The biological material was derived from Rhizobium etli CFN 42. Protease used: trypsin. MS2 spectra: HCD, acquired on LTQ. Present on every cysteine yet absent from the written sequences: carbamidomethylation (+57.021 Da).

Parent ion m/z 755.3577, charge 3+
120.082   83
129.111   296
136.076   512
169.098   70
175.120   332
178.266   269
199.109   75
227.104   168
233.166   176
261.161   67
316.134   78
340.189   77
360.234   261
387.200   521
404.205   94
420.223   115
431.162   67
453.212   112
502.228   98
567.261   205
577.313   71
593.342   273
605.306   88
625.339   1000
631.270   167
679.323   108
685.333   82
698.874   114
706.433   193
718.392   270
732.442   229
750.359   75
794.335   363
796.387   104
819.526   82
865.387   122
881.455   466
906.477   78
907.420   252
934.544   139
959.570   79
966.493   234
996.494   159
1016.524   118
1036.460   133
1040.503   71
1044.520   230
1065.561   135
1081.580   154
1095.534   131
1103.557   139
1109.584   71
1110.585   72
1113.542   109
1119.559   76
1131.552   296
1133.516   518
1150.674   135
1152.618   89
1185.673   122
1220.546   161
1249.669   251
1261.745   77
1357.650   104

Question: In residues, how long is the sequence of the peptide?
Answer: 18 residues.

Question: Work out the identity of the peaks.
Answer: {"136.076": "Y immonium", "175.120": "y1", "199.109": "internal PE-CO", "227.104": "internal PE", "340.189": "internal PEL", "387.200": "y3", "502.228": "y4", "567.261": "y9++", "577.313": "a5", "605.306": "b5", "631.270": "y5", "679.323": "b11++", "718.392": "b6", "794.335": "y6", "881.455": "b7", "907.420": "y7", "1016.524": "a8", "1036.460": "y8", "1044.520": "b8", "1103.557": "a9", "1113.542": "b9-H2O", "1131.552": "b9", "1133.516": "y9", "1220.546": "y10", "1357.650": "b11"}

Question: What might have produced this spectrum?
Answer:
  GREYVLYYSPELYEDPDR, 99%

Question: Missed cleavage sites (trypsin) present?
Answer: 1 skipped, after R2.

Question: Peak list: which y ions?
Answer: y1, y3, y4, y5, y6, y7, y8, y9 and y10.

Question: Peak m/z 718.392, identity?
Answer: You are looking at b6 at m/z 718.392, which corresponds to the first 6 residues (GREYVL), charge 1+.

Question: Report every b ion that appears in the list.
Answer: b5, b6, b7, b8, b9 and b11.